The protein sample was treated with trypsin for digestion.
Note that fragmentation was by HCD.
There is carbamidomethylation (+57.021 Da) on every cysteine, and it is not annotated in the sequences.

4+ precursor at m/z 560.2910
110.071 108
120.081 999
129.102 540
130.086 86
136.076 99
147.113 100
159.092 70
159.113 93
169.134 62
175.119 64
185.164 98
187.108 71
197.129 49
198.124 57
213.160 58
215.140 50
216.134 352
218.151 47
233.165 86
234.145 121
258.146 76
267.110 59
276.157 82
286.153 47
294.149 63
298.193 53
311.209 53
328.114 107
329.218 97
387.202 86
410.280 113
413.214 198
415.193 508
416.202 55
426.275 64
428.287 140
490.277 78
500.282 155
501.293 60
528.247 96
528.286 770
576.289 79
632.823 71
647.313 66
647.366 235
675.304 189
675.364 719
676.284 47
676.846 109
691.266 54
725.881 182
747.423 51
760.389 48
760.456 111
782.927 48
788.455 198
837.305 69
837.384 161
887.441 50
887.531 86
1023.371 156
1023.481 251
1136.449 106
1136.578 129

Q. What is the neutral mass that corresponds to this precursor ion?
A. Applying (m/z − 1.00728) × 4 yields 2237.135 Da.

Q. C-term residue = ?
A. Residue: lysine (K).

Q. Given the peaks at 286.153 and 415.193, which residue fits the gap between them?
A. The separation is 129.040, consistent with glutamate (E) at residue mass 129.043.

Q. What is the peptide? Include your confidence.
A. REELFIVSKLWCTYHEK
Confidence: secure, 99%

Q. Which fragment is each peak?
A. 147.113 = y1, 276.157 = y2, 413.214 = y3, 576.289 = y4, 632.823 = y9++, 286.153 = b2, 415.193 = b3, 528.286 = b4, 129.102 = y1-H2O, 130.086 = y1-NH3, 258.146 = y2-H2O, 387.202 = a3, 500.282 = a4, 311.209 = SKL-H2O internal, 329.218 = SKL internal, 428.287 = IVSK internal, 110.071 = immonium H, 120.081 = immonium F, 136.076 = immonium Y, 159.092 = immonium W

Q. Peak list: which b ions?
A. b2, b3 and b4.

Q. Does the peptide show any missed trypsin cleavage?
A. Missed cleavage count: 2; located after R1 and K9.